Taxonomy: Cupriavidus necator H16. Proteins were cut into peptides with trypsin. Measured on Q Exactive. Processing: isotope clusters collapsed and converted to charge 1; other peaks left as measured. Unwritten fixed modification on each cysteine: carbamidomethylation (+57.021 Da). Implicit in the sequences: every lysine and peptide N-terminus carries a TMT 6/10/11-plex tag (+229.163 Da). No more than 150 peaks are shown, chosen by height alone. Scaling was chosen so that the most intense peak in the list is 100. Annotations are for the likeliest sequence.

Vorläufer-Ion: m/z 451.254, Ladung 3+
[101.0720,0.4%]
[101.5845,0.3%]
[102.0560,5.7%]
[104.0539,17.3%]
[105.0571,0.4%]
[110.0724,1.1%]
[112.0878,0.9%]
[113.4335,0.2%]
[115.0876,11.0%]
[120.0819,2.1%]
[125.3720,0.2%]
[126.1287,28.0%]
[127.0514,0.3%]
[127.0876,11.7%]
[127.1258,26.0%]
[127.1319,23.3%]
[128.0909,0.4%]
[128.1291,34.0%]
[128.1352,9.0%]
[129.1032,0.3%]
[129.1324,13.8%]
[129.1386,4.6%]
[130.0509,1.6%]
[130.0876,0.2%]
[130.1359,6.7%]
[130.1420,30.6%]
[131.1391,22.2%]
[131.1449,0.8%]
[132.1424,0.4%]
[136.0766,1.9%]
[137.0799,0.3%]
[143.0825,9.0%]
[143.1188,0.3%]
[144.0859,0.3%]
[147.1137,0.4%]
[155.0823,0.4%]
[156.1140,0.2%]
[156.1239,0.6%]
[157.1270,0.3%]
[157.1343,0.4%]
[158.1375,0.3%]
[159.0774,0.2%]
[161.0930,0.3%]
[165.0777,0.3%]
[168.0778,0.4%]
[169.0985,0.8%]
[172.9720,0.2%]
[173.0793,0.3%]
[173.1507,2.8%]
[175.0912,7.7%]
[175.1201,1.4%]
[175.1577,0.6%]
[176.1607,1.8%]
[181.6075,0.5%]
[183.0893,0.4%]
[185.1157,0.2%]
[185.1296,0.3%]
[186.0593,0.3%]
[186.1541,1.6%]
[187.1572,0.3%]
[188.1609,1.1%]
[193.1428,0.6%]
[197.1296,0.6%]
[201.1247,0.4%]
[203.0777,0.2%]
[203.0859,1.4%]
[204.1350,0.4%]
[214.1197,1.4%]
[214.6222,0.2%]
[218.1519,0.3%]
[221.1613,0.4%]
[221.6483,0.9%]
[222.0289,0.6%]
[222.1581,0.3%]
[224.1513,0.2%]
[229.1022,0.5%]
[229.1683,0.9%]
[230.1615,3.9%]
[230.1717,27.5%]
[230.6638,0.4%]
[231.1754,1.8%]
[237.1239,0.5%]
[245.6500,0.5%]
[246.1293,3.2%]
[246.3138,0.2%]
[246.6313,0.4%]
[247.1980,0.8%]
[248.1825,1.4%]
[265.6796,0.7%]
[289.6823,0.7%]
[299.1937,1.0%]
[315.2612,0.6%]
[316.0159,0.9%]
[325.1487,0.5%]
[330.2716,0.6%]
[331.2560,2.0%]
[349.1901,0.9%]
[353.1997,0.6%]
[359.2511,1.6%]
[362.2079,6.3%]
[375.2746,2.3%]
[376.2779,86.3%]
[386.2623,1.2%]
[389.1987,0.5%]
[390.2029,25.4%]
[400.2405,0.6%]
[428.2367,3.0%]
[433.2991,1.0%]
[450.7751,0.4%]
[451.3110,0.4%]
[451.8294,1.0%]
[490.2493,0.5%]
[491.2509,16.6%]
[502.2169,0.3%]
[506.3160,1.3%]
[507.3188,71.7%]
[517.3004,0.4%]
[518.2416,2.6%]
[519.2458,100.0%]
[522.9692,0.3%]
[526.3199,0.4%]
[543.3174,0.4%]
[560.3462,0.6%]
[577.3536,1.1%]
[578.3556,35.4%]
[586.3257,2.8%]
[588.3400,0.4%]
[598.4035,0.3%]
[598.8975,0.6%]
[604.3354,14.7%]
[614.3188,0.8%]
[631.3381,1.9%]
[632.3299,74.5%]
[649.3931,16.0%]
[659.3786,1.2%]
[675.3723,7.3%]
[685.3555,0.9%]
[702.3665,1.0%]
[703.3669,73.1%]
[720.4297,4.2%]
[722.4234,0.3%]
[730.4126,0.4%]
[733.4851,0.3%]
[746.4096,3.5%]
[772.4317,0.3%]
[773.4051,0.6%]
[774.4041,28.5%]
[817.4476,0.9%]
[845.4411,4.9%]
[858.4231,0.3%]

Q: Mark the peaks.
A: 376.2779 (y1); 507.3188 (y2); 578.3556 (y3); 289.6823 (y3(2+)); 649.3931 (y4); 720.4297 (y5); 390.2029 (b1); 519.2458 (b2); 632.3299 (b3); 703.3669 (b4); 774.4041 (b5); 845.4411 (b6); 359.2511 (y1-NH3); 245.6500 (y2-NH3(2+)); 560.3462 (y3-H2O); 614.3188 (b3-H2O); 685.3555 (b4-H2O); 362.2079 (a1); 491.2509 (a2); 604.3354 (a3); 675.3723 (a4); 746.4096 (a5); 817.4476 (a6); 115.0876 (internal AA-CO); 143.0825 (internal AA); 157.1343 (internal LA-CO); 175.0912 (internal AM-CO); 185.1296 (internal LA); 203.0859 (internal AM); 214.1197 (internal AAA); 102.0560 (immonium E); 104.0539 (immonium M); 230.1717 (cleaved tag); 126.1287 (reporter ion); 127.1258 (reporter ion); 127.1319 (reporter ion); 128.1291 (reporter ion); 128.1352 (reporter ion); 129.1324 (reporter ion); 129.1386 (reporter ion); 130.1359 (reporter ion); 130.1420 (reporter ion); 131.1391 (reporter ion); 131.1449 (reporter ion); 105.0571 (immonium M iso1); 132.1424 (reporter ion iso1); 144.0859 (internal AA iso1); 231.1754 (cleaved tag iso1)

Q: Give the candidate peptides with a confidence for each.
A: CELAAAMK (0.99)

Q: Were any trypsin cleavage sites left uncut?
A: There are none.

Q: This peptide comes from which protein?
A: Lysozyme C (LYZ, P00698, Gallus gallus), residues 24 to 31.